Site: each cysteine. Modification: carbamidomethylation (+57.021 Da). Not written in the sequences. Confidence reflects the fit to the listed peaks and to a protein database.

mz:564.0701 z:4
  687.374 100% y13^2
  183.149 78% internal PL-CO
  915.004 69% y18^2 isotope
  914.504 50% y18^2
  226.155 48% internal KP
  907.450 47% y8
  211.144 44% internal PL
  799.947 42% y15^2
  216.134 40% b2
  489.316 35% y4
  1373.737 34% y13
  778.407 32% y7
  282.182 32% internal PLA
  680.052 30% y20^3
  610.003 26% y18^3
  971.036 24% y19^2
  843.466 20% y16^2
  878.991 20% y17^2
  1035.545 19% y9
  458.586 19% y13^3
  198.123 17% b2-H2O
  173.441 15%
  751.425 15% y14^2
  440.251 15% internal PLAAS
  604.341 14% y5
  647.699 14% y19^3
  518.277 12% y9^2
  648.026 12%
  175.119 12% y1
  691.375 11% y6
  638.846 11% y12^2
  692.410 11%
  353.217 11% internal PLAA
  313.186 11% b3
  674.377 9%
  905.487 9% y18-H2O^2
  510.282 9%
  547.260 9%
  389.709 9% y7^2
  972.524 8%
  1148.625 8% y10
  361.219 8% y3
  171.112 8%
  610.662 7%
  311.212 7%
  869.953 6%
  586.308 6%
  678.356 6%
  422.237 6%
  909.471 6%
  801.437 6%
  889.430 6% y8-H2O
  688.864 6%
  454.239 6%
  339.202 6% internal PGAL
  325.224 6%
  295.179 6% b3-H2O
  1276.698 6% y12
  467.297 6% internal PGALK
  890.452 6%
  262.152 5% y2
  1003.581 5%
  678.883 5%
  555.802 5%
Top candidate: SKPLAASPKPGALKESSDKVSR [high]
PTMs: none
Elemental formula: C97H169N29O32
Theoretical neutral mass: 2252.2488 Da
Precursor error: +1.1 ppm
Explained intensity: 86%
Bonds covered: 19 of 21
Protein match: Microtubule-associated protein 1B (Map1b, P14873)
Protein positions: 2261-2282
Order not shown by the fragments: S1-K2, G11-A12

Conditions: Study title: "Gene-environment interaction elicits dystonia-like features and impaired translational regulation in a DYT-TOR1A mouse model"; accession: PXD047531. Material from Mus musculus was analysed. Proteins were digested with trypsin. Mass spectrometer: Orbitrap Fusion. Fragmentation method: HCD.